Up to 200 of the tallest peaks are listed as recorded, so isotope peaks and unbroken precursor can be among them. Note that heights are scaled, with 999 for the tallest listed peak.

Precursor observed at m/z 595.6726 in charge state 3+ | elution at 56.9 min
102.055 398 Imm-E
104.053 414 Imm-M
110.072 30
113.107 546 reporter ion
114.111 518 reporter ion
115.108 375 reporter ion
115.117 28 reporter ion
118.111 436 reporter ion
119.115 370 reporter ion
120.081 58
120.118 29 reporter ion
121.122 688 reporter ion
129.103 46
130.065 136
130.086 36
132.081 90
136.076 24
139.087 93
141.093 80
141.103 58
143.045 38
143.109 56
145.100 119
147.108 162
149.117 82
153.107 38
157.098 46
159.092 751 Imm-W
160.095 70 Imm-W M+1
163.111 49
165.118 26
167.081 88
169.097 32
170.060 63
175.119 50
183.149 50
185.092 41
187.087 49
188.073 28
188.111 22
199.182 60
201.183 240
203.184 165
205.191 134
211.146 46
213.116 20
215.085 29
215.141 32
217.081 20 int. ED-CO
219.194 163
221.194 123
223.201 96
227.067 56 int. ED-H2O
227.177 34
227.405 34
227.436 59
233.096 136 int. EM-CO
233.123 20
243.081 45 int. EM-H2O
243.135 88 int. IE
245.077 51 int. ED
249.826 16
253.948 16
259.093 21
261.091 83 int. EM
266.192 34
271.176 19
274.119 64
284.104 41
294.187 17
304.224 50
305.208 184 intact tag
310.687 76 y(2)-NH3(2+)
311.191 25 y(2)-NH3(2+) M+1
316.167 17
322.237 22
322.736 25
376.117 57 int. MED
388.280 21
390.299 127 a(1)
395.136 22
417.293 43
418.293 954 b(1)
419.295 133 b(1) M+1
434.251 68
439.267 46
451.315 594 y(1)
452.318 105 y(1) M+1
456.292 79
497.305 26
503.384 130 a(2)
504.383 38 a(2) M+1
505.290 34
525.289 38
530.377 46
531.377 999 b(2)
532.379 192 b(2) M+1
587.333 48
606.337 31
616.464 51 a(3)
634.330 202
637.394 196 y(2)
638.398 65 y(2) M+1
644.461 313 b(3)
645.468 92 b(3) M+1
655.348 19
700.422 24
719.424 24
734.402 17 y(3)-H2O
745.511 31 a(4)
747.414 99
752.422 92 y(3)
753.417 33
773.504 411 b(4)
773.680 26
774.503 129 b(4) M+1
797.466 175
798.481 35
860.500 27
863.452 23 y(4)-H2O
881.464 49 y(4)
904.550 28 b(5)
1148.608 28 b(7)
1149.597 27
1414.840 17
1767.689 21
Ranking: {"[iTRAQ8plex]-LLIEMEDWK[iTRAQ8plex]": 0.99}
Chemical formula: C68[13C]14H133N17[15N]2O22S | Calculated monoisotopic mass: 1784.0004 Da | Source protein: Fibrinogen beta chain (FGB, A0A452ENA3) | Position in protein: 343-351 | Organism: Capra hircus

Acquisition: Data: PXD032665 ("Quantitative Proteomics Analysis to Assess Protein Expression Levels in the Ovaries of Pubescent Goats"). Sample from Capra hircus. The proteins were cleaved with trypsin. Instrument = Q Exactive HF.